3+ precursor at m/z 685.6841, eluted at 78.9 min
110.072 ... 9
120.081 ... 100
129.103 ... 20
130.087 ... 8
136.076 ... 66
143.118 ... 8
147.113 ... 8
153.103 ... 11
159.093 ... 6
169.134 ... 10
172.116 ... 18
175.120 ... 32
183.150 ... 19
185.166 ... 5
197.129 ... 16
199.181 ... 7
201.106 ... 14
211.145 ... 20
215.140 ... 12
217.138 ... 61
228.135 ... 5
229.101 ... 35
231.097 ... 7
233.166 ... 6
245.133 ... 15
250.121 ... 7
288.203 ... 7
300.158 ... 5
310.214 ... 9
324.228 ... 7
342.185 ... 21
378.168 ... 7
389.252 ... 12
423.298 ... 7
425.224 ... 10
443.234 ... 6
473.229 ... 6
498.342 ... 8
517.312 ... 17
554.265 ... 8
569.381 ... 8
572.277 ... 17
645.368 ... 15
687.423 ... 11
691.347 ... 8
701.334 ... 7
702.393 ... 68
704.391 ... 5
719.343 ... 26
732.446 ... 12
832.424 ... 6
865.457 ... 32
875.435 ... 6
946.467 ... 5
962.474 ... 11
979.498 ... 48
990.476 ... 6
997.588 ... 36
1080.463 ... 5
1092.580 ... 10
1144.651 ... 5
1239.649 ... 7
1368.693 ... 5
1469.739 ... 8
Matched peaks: 120.08 imm F, 136.08 imm Y, 175.12 y1, 183.15 internal-LP-CO, 197.13 internal-IT-H2O, 201.11 internal-PM-CO, 211.15 internal-LP, 215.14 internal-IT, 217.14 a2, 228.14 internal-IN, 229.10 internal-PM, 231.10 internal-TE, 245.13 b2, 288.20 y2, 342.19 b3, 378.17 internal-TEF, 389.25 y3, 443.23 internal-PMIT, 473.23 b4, 517.31 y4, 572.28 internal-PMITE, 645.37 y5, 702.39 y6, 719.34 internal-PMITEF, 865.46 y7, 962.47 y8-NH3, 979.50 y8, 1092.58 y9, 1239.65 y10, 1368.69 y11, 1469.74 y12
Matches:
- MLPMITEFINYGQQTIR - almost certain, 99%
PTMs: none | Chemical formula: C92H147N23O26S2 | Calculated mass: 2054.0329 Da | Explained intensity: 71% | Bonds covered: 15 of 16 | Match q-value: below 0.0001 | Observed mass: 2054.030 Da | Order not shown by the fragments: M1-L2

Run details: Enzyme: trypsin. The fragments were produced by HCD.